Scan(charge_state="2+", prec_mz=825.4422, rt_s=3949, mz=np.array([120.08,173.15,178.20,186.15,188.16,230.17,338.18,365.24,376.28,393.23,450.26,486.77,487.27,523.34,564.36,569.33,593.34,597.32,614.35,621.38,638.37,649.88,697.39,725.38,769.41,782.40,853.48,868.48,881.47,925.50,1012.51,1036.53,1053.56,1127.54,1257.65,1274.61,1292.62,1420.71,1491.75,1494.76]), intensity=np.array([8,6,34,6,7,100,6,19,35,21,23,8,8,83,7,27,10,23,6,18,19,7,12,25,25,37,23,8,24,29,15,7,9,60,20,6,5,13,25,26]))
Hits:
1. (+229.16)-YGFQGVMDFK(+229.16) [confident, 99%]
Calculated monoisotopic mass: 1648.8689 Da | Error: +0.6 ppm | Explained intensity: 77% | Bond coverage: 9 of 9 | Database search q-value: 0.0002 | Precursor neutral mass: 1648.870 Da | Residues whose order the peaks leave open: none
Fragment assignments:
- immonium F, 120.08
- cleaved tag, 230.17
- a1, 365.24
- y1, 376.28
- b1, 393.23
- b2, 450.26
- y2, 523.34
- a3, 569.33
- b3, 597.32
- y3, 638.37
- a4, 697.39
- b4, 725.38
- y4, 769.41
- b5, 782.40
- a6, 853.48
- y5, 868.48
- b6, 881.47
- y6, 925.50
- b7, 1012.51
- y7-17, 1036.53
- y7, 1053.56
- b8, 1127.54
- y9, 1257.65
- b9, 1274.61

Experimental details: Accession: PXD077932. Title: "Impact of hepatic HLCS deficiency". Material from Mus musculus was analysed. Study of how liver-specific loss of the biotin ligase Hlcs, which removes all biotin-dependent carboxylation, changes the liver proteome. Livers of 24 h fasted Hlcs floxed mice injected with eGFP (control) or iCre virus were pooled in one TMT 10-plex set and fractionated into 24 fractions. Sample details: run type: fraction series; material: liver; genotype: Hlcs floxed; time: 24 h fasted; tmt mix: eGFP-injected control and iCre-injected Hlcs liver knockout; fraction: 11. Proteolysis: trypsin. Recorded with HCD fragmentation (instrument: Orbitrap Fusion Lumos).